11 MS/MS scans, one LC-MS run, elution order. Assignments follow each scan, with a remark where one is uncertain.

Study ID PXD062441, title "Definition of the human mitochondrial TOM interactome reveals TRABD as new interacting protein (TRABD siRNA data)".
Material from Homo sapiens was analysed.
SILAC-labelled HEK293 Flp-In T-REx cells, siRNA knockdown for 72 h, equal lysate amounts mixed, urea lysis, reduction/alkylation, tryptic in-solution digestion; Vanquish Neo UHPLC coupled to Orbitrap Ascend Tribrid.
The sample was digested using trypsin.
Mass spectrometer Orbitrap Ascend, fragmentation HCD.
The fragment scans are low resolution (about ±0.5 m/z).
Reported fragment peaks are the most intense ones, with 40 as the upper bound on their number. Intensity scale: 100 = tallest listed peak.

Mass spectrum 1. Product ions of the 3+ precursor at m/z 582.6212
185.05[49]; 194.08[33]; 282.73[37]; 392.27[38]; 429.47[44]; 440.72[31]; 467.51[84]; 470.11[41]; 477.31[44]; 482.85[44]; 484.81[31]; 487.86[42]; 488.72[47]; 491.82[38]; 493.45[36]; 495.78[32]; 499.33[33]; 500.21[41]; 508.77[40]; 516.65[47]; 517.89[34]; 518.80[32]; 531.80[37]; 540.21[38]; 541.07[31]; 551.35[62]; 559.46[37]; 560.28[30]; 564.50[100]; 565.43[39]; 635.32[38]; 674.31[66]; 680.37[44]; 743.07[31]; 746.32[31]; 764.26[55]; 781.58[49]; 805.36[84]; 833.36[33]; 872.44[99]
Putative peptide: K(+8)PENSAESNTEETK(+8)R(+10) [very strong, 99%]
Error: -1.2 ppm
Share of listed intensity explained: 28%
Cleavages seen: 7 of 14
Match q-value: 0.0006
Protein's organism: Homo sapiens
Observed mass: 1744.842 Da
Peaks accounted for: 185.05 (y1), 551.35 (y4), 680.37 (y5), 491.82 (y8^2), 805.36 (y14^2), 477.31 (b4), 282.73 (b5^2), 764.26 (b7), 635.32 (b6 or y11^2), 781.58 (y6 or b14^2)

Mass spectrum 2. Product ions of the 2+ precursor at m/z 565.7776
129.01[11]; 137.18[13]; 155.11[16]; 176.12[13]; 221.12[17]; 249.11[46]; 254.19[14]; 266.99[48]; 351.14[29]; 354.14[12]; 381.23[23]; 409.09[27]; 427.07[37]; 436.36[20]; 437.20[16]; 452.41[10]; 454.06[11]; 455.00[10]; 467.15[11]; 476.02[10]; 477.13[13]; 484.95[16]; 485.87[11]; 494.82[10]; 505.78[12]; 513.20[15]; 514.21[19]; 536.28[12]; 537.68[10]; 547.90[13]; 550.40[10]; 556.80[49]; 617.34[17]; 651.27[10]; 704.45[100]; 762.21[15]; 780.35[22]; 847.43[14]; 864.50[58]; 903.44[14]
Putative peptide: EHC(cam)PAGQPVK(+8) [very strong, 99%]
Error: -2.1 ppm
Share of listed intensity explained: 60%
Cleavages seen: 6 of 9
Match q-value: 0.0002
Protein's organism: Homo sapiens
Observed mass: 1129.541 Da
Peaks accounted for: 155.11 (y1), 254.19 (y2), 351.14 (y3), 536.28 (y5), 704.45 (y7), 864.50 (y8), 266.99 (b2), 427.07 (b3), 780.35 (b7), 137.18 (y1-H2O), 847.43 (y8-NH3), 249.11 (b2-H2O), 409.09 (b3-H2O), 762.21 (b7-H2O), 556.80 (precursor-H2O^2)

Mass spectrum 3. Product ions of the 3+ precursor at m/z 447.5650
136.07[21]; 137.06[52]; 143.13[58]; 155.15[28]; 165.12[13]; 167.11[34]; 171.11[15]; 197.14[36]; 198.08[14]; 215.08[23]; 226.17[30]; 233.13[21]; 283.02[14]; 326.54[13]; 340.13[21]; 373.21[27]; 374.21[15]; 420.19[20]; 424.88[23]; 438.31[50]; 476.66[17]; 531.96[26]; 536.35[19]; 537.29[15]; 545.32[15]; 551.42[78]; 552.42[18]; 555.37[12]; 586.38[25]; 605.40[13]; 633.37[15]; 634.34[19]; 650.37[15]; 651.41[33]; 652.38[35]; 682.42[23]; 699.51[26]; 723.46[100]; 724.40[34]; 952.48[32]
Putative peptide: IFQGNVHNFEK(+8) [weak, 55%]
Observed mass: 1339.673 Da
Peaks accounted for: 155.15 (y1), 545.32 (y4), 682.42 (y5), 952.48 (y8), 476.66 (y8^2), 137.06 (y1-H2O), 531.96 (y9-H2O^2), 605.40 (y10-H2O^2), 233.13 (a2)

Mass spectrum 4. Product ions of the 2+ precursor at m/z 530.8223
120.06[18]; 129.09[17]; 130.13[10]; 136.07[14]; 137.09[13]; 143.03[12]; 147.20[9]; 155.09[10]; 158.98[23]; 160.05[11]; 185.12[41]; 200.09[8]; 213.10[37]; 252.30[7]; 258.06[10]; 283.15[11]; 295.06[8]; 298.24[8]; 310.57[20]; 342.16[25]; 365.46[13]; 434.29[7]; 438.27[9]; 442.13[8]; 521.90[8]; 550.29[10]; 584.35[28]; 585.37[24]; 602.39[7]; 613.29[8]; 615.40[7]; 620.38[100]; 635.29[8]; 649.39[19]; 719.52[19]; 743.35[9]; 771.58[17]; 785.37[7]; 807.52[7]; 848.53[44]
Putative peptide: LVEVPAAPVR(+10) [moderate, 80%]
Observed mass: 1059.630 Da
Peaks accounted for: 620.38 (y6), 719.52 (y7), 848.53 (y8), 213.10 (b2), 342.16 (b3), 434.29 (y4-H2O), 602.39 (y6-H2O), 185.12 (y1 or a2), 521.90 (precursor-H2O^2)

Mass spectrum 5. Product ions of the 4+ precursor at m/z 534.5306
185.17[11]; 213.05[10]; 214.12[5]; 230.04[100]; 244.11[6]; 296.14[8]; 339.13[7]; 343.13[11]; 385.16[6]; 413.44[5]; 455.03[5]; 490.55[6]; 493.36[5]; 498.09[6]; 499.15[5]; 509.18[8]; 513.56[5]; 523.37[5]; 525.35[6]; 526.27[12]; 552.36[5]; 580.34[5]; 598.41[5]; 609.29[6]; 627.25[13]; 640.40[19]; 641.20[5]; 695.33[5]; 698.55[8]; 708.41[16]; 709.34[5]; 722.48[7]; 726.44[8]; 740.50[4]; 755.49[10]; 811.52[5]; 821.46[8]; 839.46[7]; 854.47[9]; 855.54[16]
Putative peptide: (cam)-GDAGRLARGGGLGSPGEGGALPR [very weak, 35%]
Observed mass: 2134.093 Da
Peaks accounted for: 385.16 (y3), 811.52 (y18^2), 230.04 (b2), 627.25 (b6), 854.47 (b8), 598.41 (b13^2), 552.36 (y6-H2O), 213.05 (b2-NH3), 609.29 (b6-H2O)

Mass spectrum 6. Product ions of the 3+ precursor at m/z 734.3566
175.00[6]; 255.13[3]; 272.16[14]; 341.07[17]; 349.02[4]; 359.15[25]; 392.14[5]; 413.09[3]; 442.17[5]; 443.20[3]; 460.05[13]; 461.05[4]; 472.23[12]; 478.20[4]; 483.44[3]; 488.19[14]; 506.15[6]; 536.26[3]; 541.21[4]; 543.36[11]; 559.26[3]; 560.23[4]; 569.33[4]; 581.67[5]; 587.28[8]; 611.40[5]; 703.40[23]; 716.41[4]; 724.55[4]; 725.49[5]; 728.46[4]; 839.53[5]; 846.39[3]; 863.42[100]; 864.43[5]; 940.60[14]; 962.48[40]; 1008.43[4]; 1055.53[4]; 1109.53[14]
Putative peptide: (cam)-KPTDGASSSNC(cam)VTDISHLVR [very weak, 35%]
Observed mass: 2200.048 Da
Peaks accounted for: 175.00 (y1), 611.40 (y5), 724.55 (y6), 940.60 (y8), 1008.43 (y19^2), 543.36 (y15-H2O^3), 255.13 (a2), 728.46 (precursor-H2O^3)

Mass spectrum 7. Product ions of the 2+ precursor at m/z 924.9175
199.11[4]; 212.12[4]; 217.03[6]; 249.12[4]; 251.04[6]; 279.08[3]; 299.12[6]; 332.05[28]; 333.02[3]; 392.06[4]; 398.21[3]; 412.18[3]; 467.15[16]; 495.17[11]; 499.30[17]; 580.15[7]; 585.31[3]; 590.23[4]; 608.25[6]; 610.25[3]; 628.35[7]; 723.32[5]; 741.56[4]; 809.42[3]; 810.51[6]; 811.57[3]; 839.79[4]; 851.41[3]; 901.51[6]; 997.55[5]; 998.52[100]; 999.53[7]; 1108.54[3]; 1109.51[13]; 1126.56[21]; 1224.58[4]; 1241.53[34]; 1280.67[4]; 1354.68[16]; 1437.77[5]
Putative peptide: TDDYLDQPC(cam)LETVNR(+10) [very strong, 99%]
Error: -1.7 ppm
Share of listed intensity explained: 82%
Cleavages seen: 12 of 14
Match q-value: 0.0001
Protein's organism: Homo sapiens
Observed mass: 1847.820 Da
Peaks accounted for: 299.12 (y2), 398.21 (y3), 499.30 (y4), 628.35 (y5), 741.56 (y6), 901.51 (y7), 998.52 (y8), 1126.56 (y9), 1241.53 (y10), 1354.68 (y11), 217.03 (b2), 332.05 (b3), 495.17 (b4), 608.25 (b5), 723.32 (b6), 851.41 (b7), 610.25 (y5-H2O), 1109.51 (y9-NH3), 1224.58 (y10-NH3), 199.11 (b2-H2O), 590.23 (b5-H2O), 467.15 (a4), 999.53 (y8 M+1)

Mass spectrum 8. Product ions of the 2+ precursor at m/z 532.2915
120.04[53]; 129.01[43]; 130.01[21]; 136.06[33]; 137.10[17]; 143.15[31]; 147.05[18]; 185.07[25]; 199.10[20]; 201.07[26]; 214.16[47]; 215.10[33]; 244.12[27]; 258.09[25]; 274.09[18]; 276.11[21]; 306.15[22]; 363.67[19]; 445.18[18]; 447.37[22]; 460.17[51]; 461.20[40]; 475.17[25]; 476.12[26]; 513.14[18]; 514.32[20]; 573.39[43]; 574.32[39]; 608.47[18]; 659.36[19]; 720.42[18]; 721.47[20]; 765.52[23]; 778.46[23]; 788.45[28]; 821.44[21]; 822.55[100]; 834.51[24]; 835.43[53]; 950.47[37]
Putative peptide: IDNFLK(cam)EK [strong, 90%]
Error: -2.4 ppm
Share of listed intensity explained: 31%
Cleavages seen: 6 of 7
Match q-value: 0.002
Protein's organism: Homo sapiens
Observed mass: 1062.568 Da
Peaks accounted for: 147.05 (y1), 276.11 (y2), 574.32 (y4), 721.47 (y5), 835.43 (y6), 950.47 (y7), 788.45 (b6), 129.01 (y1-H2O), 258.09 (y2-H2O), 201.07 (a2), 120.04 (immonium F)

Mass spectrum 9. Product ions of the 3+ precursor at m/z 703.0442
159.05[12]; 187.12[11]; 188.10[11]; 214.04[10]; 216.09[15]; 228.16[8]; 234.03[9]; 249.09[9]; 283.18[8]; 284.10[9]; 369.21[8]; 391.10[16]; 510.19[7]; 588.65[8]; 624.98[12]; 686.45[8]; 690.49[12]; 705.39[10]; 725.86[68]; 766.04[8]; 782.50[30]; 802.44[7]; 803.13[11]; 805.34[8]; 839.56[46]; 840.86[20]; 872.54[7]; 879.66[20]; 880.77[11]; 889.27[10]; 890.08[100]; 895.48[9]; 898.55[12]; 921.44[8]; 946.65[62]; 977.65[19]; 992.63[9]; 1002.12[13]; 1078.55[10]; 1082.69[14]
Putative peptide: NTLTNIAMR(+10)PGLEGYALPR(+10) [very strong, 99%]
Error: -2.4 ppm
Share of listed intensity explained: 55%
Cleavages seen: 9 of 18
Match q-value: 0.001
Protein's organism: Homo sapiens
Observed mass: 2106.111 Da
Peaks accounted for: 686.45 (y6), 1082.69 (y10), 624.98 (y11^2), 690.49 (y12^2), 725.86 (y13^2), 782.50 (y14^2), 839.56 (y15^2), 890.08 (y16^2), 946.65 (y17^2), 216.09 (b2), 188.10 (a2)

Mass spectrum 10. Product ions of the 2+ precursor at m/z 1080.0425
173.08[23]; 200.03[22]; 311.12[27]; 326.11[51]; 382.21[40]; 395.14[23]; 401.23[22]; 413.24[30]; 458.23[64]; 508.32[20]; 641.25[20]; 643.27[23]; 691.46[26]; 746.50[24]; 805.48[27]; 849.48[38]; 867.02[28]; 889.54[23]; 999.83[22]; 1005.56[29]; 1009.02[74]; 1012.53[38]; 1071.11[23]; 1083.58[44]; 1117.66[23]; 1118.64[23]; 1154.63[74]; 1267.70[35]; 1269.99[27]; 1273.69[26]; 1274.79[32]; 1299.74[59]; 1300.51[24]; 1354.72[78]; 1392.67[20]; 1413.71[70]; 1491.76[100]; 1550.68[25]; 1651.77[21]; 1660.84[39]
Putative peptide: AAPLDSIHSLAAYYIDC(cam)IR(+10) [very strong, 99%]
Error: -2.4 ppm
Share of listed intensity explained: 45%
Cleavages seen: 9 of 18
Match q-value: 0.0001
Protein's organism: Homo sapiens
Observed mass: 2158.070 Da
Peaks accounted for: 458.23 (y3), 849.48 (y6), 1012.53 (y7), 1083.58 (y8), 1154.63 (y9), 1267.70 (y10), 1354.72 (y11), 1491.76 (y12), 746.50 (y12^2), 1009.02 (y17^2), 805.48 (b8), 1005.56 (b10), 1071.11 (precursor-H2O^2)

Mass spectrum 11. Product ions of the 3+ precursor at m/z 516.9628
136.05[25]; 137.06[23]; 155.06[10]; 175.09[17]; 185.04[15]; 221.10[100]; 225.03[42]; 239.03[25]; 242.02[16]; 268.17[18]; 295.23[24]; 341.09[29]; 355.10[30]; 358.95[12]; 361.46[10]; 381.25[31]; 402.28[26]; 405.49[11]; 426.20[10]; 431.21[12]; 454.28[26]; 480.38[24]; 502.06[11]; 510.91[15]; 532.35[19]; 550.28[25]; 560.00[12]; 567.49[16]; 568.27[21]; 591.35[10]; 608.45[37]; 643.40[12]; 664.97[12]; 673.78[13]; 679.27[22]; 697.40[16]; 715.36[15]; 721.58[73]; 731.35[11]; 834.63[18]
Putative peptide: TTSDYFLLQVLLK(+8) [very strong, 99%]
Error: -1.6 ppm
Share of listed intensity explained: 38%
Cleavages seen: 9 of 12
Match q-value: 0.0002
Protein's organism: Homo sapiens
Observed mass: 1547.867 Da
Peaks accounted for: 155.06 (y1), 268.17 (y2), 381.25 (y3), 480.38 (y4), 608.45 (y5), 721.58 (y6), 361.46 (y6^2), 834.63 (y7), 673.78 (y11^2), 568.27 (b5), 715.36 (b6), 550.28 (b5-H2O), 175.09 (a2), 136.05 (immonium Y)